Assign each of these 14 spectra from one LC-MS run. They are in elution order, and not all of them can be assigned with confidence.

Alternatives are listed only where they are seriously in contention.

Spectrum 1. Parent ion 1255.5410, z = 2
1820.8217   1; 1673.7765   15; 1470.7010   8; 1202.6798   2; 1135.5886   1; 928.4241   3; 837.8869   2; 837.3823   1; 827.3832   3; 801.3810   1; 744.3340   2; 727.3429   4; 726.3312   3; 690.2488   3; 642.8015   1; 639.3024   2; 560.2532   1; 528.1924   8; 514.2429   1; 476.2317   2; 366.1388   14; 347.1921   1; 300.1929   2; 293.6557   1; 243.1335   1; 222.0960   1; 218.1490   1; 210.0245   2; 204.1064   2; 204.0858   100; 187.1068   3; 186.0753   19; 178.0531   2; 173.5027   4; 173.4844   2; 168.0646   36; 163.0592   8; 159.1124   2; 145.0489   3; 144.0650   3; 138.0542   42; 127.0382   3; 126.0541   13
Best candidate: SVLENTTSYEEAK with an N-glycan of about 1038 Da, composition not settled, taking the precursor as the M+1 isotope peak (confidence 0.90)
Fragment assignments:
ox HexNAc 204.0858
ox HexNAc fragment 138.0542
ox HexNAc-2H2O 168.0646
ox HexNAc-H2O 186.0753
Y1 1673.7765
ox HexHexNAc 366.1388
ox Hex2HexNAc 528.1924
Y0 1470.7010
y(7) 827.3832
y(6) 726.3312
ox HexNAc fragment 144.0650
b(2) 187.1068
y(8) 928.4241
b(3) 300.1929
y(5) 639.3024
a(2) 159.1124
Y1^2+ iso1 837.8869
y(4) 476.2317
y(3) 347.1921
y(11)^2+ 642.8015
int(LE) 243.1335
y(2) 218.1490
Y1^2+ 837.3823

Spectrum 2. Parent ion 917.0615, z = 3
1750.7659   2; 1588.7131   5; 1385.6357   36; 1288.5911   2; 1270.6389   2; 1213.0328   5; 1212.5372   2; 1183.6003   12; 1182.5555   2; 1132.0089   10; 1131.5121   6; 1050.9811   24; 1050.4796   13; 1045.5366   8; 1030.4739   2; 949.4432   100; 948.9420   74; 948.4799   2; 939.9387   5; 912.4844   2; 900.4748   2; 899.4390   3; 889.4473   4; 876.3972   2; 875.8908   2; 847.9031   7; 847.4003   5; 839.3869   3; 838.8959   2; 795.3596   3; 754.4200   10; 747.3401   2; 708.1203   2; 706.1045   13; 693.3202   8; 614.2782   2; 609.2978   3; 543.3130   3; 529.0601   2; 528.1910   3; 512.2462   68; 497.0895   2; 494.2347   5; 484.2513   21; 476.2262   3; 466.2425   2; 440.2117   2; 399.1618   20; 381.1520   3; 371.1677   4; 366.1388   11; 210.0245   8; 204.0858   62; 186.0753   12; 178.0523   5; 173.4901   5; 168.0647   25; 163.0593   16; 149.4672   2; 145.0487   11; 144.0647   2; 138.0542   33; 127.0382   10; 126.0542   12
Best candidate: SSSHLPPSSYFN[Glycan:HexNAc2Hex4]ASGR as its M+1 isotope (confidence 0.90)
Molecular formula: C113H174N24O55 | Theoretical neutral mass: 2747.1556 Da
Fragment assignments:
Y1^2+ iso1 949.4432
Y1^2+ 948.9420
b(5) 512.2462
ox HexNAc 204.0858
ox HexNAc fragment 138.0542
ox HexNAc-2H2O 168.0647
Y2^2+ iso1 1050.9811
a(5) 484.2513
b(4) 399.1618
Y2^2+ 1050.4796
ox HexNAc-H2O 186.0753
ox HexHexNAc 366.1388
Y3^2+ iso1 1132.0089
Y0^2+ iso1 847.9031
Y3^2+ 1131.5121
Y4^2+ iso1 1213.0328
Y0^2+ 847.4003
b(5)-18 494.2347
a(4) 371.1677
b(4)-18 381.1520
y(15)-17^2+ 795.3596
b(6) 609.2978
ox Hex2HexNAc 528.1910
ox HexNAc fragment 144.0647
y(11) 1182.5555
Y4^2+ 1212.5372

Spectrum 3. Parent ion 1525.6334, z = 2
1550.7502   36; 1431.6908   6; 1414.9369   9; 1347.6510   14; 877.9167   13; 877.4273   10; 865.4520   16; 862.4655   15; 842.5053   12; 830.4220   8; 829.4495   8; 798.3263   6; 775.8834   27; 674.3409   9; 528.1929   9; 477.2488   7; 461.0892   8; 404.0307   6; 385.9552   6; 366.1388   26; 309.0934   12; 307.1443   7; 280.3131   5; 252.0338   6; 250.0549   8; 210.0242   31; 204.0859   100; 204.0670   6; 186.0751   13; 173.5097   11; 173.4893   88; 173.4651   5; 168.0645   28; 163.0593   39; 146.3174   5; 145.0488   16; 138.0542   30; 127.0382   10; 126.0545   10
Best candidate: no peptide assigned

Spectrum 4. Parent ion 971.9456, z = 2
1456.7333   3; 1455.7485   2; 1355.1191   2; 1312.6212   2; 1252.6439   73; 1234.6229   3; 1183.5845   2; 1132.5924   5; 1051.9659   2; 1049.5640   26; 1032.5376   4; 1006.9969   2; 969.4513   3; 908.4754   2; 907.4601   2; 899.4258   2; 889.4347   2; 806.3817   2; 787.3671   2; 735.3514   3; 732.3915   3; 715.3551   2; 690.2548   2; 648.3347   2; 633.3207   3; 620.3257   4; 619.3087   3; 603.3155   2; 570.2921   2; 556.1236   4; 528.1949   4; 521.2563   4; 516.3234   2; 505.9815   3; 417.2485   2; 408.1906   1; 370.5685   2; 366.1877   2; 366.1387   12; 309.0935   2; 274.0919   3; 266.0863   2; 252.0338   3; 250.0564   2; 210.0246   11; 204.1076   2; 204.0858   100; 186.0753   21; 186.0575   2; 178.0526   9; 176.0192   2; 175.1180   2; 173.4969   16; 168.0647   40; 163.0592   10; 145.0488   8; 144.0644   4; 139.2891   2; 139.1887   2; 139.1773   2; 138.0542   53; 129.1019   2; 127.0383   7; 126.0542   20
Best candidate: LGIYADVGN[Glycan:HexNAc2Hex3]K as its M+1 isotope (confidence 0.90)
Molecular formula: C81H132N14O40 | Theoretical neutral mass: 1940.8725 Da
Fragment assignments:
ox HexNAc 204.0858
Y1 1252.6439
ox HexNAc fragment 138.0542
ox HexNAc-2H2O 168.0647
Y0 1049.5640
ox HexNAc-H2O 186.0753
ox HexHexNAc 366.1387
ox HexNAc fragment 144.0644
ox Hex2HexNAc 528.1949
b(7) 732.3915
b(6) 633.3207
y(1)-18 129.1019
y(4) 417.2485
Y2 1455.7485
y(6) 603.3155

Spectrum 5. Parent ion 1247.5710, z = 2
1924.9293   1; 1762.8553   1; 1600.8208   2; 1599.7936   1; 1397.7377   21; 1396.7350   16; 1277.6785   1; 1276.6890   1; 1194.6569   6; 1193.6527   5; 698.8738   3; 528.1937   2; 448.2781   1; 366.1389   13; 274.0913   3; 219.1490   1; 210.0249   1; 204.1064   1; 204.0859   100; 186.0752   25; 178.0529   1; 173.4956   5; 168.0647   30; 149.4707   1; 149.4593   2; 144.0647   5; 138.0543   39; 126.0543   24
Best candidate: unassigned

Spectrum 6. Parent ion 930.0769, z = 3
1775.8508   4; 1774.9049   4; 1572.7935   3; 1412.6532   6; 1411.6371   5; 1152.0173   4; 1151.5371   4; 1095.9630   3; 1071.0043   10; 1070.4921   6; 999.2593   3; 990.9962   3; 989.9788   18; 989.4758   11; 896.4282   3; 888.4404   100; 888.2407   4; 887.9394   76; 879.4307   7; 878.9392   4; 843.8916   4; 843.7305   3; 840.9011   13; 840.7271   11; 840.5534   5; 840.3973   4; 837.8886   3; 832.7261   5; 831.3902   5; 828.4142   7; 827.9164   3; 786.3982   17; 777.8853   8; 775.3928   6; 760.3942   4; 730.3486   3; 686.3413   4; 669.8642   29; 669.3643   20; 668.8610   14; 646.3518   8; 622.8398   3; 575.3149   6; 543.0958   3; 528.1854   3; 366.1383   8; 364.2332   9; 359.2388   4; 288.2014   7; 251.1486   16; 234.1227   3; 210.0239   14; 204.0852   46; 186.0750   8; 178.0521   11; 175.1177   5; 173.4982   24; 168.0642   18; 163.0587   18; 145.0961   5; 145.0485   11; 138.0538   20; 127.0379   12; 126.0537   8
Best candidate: LHIGNYN[Glycan:HexNAc2Hex5]GTAGDALR (confidence 0.90)
Molecular formula: C113H182N24O57 | Theoretical neutral mass: 2787.2081 Da | Mass error: +0.3 ppm
Fragment assignments:
Y1^2+ iso1 888.4404
Y1^2+ 887.9394
ox HexNAc 204.0852
ox HexNAc fragment 138.0538
Y2^2+ iso1 989.9788
ox HexNAc-2H2O 168.0642
Y0^2+ 786.3982
b(2) 251.1486
Y2^2+ 989.4758
b(3) 364.2332
ox HexNAc-H2O 186.0750
ox HexHexNAc 366.1383
y(2) 288.2014
Y3^2+ 1070.4921
y(1) 175.1177
y(11) 1151.5371
y(3) 359.2388
y(8) 760.3942
y(7)-17 686.3413
ox Hex2HexNAc 528.1854

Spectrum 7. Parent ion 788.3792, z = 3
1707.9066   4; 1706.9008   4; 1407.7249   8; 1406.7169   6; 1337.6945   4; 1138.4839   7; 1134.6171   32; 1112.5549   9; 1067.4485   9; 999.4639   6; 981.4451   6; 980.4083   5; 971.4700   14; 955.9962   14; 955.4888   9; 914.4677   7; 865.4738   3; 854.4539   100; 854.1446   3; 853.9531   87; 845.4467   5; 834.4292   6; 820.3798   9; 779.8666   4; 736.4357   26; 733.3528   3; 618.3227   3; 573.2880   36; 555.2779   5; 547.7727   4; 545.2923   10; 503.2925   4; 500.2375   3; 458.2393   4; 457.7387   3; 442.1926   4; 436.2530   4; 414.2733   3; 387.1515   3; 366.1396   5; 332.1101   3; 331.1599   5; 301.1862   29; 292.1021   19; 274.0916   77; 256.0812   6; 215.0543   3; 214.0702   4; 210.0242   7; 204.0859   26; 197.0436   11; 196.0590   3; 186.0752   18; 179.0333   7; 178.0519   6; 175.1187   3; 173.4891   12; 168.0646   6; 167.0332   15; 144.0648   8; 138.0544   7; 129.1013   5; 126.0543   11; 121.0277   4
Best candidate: KSDEIPATEPPQLPGK, carrying O-linked sugar of composition HexNAc1Hex1NeuAc1 (+656.228 Da) at an undetermined site (confidence 0.90)
Fragment assignments:
Y0^2+ iso1 854.4539
Y0^2+ 853.9531
ox NeuAc-H2O 274.0916
b(5) 573.2880
y(11) 1134.6171
y(3) 301.1862
ox HexNAc 204.0859
y(7) 736.4357
ox NeuAc 292.1021
ox HexNAc-H2O 186.0752
Y1^2+ iso1 955.9962
b(9) 971.4700
a(5) 545.2923
Y1^2+ 955.4888
b(13) iso1 1407.7249
ox HexNAc fragment 144.0648
ox HexNAc fragment 138.0544
ox HexNAc-2H2O 168.0646
b(13) 1406.7169
ox HexHexNAc 366.1396
b(5)-18 555.2779
y(1)-18 129.1013
b(3) 331.1599
Y0 iso1 1707.9066
int(PPQL) 436.2530
b(4)-18 442.1926
Y0 1706.9008
y(8) 865.4738
int(SDE) 332.1101
y(4) 414.2733

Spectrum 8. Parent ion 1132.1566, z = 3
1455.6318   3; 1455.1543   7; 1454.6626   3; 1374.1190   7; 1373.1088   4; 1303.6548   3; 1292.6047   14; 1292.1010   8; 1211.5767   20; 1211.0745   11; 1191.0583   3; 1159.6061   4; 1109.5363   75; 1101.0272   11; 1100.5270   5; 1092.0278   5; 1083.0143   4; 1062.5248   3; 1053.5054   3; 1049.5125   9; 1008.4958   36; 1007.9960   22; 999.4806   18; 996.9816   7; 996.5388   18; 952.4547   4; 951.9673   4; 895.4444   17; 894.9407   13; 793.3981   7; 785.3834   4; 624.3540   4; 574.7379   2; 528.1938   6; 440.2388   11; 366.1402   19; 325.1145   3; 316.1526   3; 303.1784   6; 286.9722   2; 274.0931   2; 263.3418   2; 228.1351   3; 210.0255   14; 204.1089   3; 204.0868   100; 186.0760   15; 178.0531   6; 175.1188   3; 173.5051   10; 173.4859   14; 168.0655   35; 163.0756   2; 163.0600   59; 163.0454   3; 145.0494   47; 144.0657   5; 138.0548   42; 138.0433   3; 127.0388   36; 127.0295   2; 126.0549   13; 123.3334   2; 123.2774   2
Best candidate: SDLNPAN[Glycan:HexNAc2Hex6]GSYPFQALHQR as its M+1 isotope (confidence 0.90)
Molecular formula: C140H217N29O68 | Theoretical neutral mass: 3392.4414 Da
Fragment assignments:
ox HexNAc 204.0868
Y1^2+ 1109.5363
ox HexNAc fragment 138.0548
Y0^2+ iso1 1008.4958
ox HexNAc-2H2O 168.0655
Y0^2+ 1007.9960
Y2^2+ iso1 1211.5767
ox HexHexNAc 366.1402
y(8) 996.5388
ox HexNAc-H2O 186.0760
Y3^2+ iso1 1292.6047
y(3) 440.2388
Y2^2+ 1211.0745
Y3^2+ 1292.1010
y(14)^2+ 793.3981
y(2) 303.1784
ox Hex2HexNAc 528.1938
ox HexNAc fragment 144.0657
Y4^2+ 1373.1088
y(9) 1159.6061
y(5) 624.3540
y(1) 175.1188
y(11) 1303.6548
int(LN) 228.1351
b(3) 316.1526

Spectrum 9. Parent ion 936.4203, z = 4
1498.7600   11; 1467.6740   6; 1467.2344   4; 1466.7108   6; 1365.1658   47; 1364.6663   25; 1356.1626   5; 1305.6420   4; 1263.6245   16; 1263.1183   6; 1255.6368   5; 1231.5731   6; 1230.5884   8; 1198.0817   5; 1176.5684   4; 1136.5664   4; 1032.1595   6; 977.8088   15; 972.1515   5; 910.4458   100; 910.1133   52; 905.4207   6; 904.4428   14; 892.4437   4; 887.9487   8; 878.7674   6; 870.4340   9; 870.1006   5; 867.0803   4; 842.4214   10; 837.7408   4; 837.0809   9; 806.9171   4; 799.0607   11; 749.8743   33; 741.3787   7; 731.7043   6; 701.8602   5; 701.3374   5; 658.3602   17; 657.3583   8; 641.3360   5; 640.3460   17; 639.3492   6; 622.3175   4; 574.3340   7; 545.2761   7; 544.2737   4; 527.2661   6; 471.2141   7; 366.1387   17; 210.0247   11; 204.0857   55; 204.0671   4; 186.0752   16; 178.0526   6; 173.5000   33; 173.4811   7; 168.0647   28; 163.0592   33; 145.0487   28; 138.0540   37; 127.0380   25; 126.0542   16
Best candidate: WFHN[Glycan:HexNAc2Hex5]ESLIPHQDANYVIQSAR as its M+1 isotope (confidence 0.90)
Molecular formula: C160H241N35O68 | Theoretical neutral mass: 3740.6476 Da
Fragment assignments:
Y1^3+ iso1 910.4458
ox HexNAc 204.0857
Y1^3+ 910.1133
Y1^2+ iso1 1365.1658
ox HexNAc fragment 138.0540
y(13)^2+ 749.8743
ox HexNAc-2H2O 168.0647
Y1^2+ 1364.6663
ox HexHexNAc 366.1387
Y0^2+ iso1 1263.6245
ox HexNAc-H2O 186.0752
Y2^3+ 977.8088
y(13) 1498.7600
Y0^3+ 842.4214
y(5) 574.3340
b(3) 471.2141
Y0^2+ 1263.1183
y(12)^2+ 701.3374
y(10) 1136.5664

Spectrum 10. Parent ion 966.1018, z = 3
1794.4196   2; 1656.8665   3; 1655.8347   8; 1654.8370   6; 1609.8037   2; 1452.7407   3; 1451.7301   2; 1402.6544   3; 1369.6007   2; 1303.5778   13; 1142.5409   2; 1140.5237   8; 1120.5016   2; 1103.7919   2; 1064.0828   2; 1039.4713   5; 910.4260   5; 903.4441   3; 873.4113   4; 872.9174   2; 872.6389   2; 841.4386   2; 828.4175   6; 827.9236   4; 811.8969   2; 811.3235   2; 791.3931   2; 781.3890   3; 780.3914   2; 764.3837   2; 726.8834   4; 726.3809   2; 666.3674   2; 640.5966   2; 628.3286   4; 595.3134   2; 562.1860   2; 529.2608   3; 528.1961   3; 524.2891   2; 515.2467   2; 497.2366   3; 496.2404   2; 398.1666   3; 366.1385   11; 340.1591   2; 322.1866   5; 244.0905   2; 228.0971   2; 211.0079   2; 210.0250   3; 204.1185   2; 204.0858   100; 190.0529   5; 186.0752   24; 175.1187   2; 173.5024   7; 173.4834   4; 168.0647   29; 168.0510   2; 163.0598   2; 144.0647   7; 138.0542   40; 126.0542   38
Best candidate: AGPNGTLFVVDAYK, glycosylated (about 1445 Da of glycan, composition uncertain) (confidence 0.90)
Fragment assignments:
ox HexNAc 204.0858
ox HexNAc fragment 138.0542
ox HexNAc-2H2O 168.0647
ox HexNAc-H2O 186.0752
ox HexHexNAc 366.1385
Y1 iso1 1655.8347
ox HexNAc fragment 144.0647
Y1 1654.8370
Y1^2+ 827.9236
ox Hex2HexNAc 528.1961
Y0 iso1 1452.7407
y(7) 841.4386
y(4) 496.2404
y(5) 595.3134
Y0 1451.7301
Y0^2+ 726.3809
b(4) 340.1591

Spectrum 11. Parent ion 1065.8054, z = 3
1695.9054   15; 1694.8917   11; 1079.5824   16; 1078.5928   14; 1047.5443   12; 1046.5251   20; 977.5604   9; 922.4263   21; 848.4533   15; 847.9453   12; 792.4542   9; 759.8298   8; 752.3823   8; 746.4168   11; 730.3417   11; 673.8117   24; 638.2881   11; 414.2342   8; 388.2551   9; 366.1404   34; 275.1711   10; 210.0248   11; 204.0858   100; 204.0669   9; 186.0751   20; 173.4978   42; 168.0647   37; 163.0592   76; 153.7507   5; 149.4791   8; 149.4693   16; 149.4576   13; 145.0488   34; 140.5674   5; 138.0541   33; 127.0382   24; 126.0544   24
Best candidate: SIN[Glycan:HexNAc2Hex8]VTGQGFSLIQK as its M+1 isotope (confidence 0.90)
Molecular formula: C130H216N20O71 | Theoretical neutral mass: 3193.3906 Da
Fragment assignments:
ox HexNAc 204.0858
ox HexNAc-2H2O 168.0647
ox HexHexNAc 366.1404
ox HexNAc fragment 138.0541
ox HexNAc-H2O 186.0751
Y1^2+ iso1 848.4533
Y1 iso1 1695.9054
y(10) 1078.5928
Y1^2+ 847.9453
Y0^2+ 746.4168
Y1 1694.8917
y(2) 275.1711
y(7) 792.4542
y(3) 388.2551
b(4) 414.2342

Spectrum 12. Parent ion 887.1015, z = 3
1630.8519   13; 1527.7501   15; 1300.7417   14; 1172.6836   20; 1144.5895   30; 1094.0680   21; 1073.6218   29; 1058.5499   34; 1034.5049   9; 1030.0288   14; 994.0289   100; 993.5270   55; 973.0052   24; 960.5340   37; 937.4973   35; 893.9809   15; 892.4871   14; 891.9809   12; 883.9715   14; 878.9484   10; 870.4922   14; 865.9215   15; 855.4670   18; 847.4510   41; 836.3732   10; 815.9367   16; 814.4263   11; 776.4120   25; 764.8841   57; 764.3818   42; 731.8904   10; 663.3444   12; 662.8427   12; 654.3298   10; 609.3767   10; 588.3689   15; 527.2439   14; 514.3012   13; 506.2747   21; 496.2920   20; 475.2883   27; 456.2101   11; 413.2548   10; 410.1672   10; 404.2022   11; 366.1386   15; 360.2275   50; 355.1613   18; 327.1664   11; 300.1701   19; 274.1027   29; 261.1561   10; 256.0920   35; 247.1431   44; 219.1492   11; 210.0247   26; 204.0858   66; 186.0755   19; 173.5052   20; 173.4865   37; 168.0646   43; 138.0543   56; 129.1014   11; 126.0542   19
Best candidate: VFIVPVGNHSNIPFSR carrying about 876 Da of N-glycan of unsettled composition (confidence 0.90)
Fragment assignments:
Y1^2+ iso1 994.0289
ox HexNAc 204.0858
ox HexNAc fragment 138.0543
Y1^2+ 993.5270
b(3) 360.2275
b(2) 247.1431
ox HexNAc-2H2O 168.0646
y(4) 506.2747
ox HexNAc-H2O 186.0755
ox HexHexNAc 366.1386
Y0^2+ iso1 892.4871
y(12)^2+ iso1 663.3444
Y0^2+ 891.9809
y(12)^2+ 662.8427
a(2) 219.1492
y(12)-17^2+ 654.3298

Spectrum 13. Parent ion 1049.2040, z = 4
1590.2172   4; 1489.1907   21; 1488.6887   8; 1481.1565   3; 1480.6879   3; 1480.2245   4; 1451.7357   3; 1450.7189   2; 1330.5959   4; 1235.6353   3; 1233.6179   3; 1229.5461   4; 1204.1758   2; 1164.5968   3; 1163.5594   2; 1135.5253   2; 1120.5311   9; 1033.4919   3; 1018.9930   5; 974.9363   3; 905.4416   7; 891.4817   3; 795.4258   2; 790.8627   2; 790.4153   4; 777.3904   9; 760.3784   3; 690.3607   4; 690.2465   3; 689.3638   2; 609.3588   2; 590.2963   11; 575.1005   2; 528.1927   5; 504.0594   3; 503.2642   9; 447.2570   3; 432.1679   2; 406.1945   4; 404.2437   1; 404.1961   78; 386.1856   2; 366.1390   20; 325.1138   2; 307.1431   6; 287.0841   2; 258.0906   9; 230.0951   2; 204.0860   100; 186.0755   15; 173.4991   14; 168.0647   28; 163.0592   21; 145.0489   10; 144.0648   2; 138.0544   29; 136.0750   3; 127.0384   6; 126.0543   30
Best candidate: N[Glycan:HexNAc2Hex5]GTSFDIHYGSGSLSGYLSQDTVSVPC[Carbamidomethyl]K as its M+1 isotope (confidence 0.90)
Molecular formula: C174H270N36O81S | Theoretical neutral mass: 4191.7836 Da
Fragment assignments:
ox HexNAc 204.0860
y(3) 404.1961
ox HexNAc fragment 138.0544
ox HexNAc-2H2O 168.0647
Y0^2+ iso1 1489.1907
ox HexHexNAc 366.1390
ox HexNAc-H2O 186.0755
y(5) 590.2963
y(4) 503.2642
y(10) 1120.5311
int(PC[Carbamidomethyl]) 258.0906
Y0^2+ 1488.6887
y(8) 905.4416
y(2) 307.1431
ox Hex2HexNAc 528.1927
y(7) 790.4153
y(6) iso1 690.3607
Y1^2+ 1590.2172
y(9) 1033.4919
y(11) 1233.6179
imm(Y) 136.0750
int(PC[Carbamidomethyl]-28) 230.0951
y(6) 689.3638
ox HexNAc fragment 144.0648
y(3)-18 386.1856

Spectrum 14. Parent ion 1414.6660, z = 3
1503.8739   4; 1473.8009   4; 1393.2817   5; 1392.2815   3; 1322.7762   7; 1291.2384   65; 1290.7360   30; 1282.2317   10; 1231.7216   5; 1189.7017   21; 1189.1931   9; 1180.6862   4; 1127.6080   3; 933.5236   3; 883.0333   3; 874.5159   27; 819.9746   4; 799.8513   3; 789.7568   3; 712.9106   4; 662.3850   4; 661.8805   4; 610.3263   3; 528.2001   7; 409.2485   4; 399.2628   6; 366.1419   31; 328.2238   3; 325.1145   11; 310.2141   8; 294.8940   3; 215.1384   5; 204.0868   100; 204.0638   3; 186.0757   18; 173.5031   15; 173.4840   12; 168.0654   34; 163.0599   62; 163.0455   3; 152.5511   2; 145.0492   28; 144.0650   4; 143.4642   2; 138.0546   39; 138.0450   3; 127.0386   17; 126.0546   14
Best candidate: ITIAIN[Glycan:HexNAc2Hex9]NTLTPHTLPPGTIVYK (confidence 0.90)
Molecular formula: C180H297N29O86 | Theoretical neutral mass: 4240.9758 Da | Mass error: +0.1 ppm
Fragment assignments:
ox HexNAc 204.0868
Y1^2+ iso1 1291.2384
ox HexNAc fragment 138.0546
ox HexNAc-2H2O 168.0654
ox HexHexNAc 366.1419
Y1^2+ 1290.7360
y(8) 874.5159
Y0^2+ iso1 1189.7017
ox HexNAc-H2O 186.0757
Y0^2+ 1189.1931
b(3)-18 310.2141
ox Hex2HexNAc 528.2001
b(4) 399.2628
b(2) 215.1384
ox HexNAc fragment 144.0650
y(6)-18 662.3850
y(12)^2+ 661.8805
y(3) 409.2485
b(14) 1503.8739
Y2^2+ 1392.2815
y(17)^2+ 933.5236
b(3) 328.2238

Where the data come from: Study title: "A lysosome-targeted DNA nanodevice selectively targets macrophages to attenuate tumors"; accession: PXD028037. The sample originates from Mus musculus. The study asks why tumor-associated macrophages cross-present antigens poorly, linking this to hyperactive lysosomal cysteine protease activity, and tests a lysosome-targeted DNA nanodevice (E64-DNA) that inhibits these proteases in mouse tumor models. Proteomics compared whole-cell lysates of M1 and M2 bone marrow-derived macrophages and sorted M1-like and M2-like tumor-associated macrophages. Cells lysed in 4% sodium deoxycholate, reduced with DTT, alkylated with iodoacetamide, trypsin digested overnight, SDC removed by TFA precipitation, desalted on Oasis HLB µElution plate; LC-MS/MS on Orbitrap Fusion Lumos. Cleavage enzyme: trypsin. Spectra were acquired by HCD fragmentation; the instrument was Orbitrap Fusion Lumos.